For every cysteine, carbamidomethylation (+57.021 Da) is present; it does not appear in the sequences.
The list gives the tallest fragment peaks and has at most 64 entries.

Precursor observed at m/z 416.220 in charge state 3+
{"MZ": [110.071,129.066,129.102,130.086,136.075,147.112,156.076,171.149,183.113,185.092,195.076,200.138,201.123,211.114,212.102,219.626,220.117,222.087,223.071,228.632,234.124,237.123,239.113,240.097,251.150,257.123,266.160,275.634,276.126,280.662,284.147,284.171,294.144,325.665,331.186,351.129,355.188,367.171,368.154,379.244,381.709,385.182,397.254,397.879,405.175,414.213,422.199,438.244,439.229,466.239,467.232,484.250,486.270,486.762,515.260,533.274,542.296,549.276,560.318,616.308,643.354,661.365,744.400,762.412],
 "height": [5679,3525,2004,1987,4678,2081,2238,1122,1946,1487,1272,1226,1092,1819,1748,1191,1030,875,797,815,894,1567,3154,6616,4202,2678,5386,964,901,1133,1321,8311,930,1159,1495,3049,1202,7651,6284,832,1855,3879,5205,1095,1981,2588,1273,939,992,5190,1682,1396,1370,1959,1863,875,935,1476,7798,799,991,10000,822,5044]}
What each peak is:
y1 +K: 147.11
y2 +H: 284.17
y3 +L: 397.25
y4 +Y: 560.32
y4²⁺: 280.66
y5 +T: 661.37
y5²⁺: 331.19
y6 +T: 762.41
y6²⁺: 381.71
b2 +QQ: 257.12
b3 +Q: 385.18
b4 +V: 484.25
y1-H2O: 129.10
y1-NH3: 130.09
y2-H2O: 266.16
y3-H2O: 379.24
y5-H2O: 643.35
y6-H2O: 744.40
y8-H2O²⁺: 486.27
y8-NH3²⁺: 486.76
b2-H2O: 239.11
b2-NH3: 240.10
b3-H2O: 367.17
b3-NH3: 368.15
b4-H2O: 466.24
internal VT-H2O: 183.11
internal VT: 201.12
internal LH: 251.15
internal YLH: 414.21
internal TYLH: 515.26
imm H: 110.07
imm Y: 136.08
Likeliest peptide: QQQVTTYLHK isolated at M+1
Conf.: high, 90%
Modified residues: none; Elemental formula: C55H88N16O17; From protein: Protein O-mannosyl-transferase 2 (POMT2, Q9UKY4); Residues: 370-379; Protein's organism: Homo sapiens; Precursor neutral mass: 1245.638 Da (M+1 peak); Residues whose order the peaks leave open: none

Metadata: organism=Homo sapiens. Cleavage enzyme: trypsin. The technique used to fragment the peptides was HCD.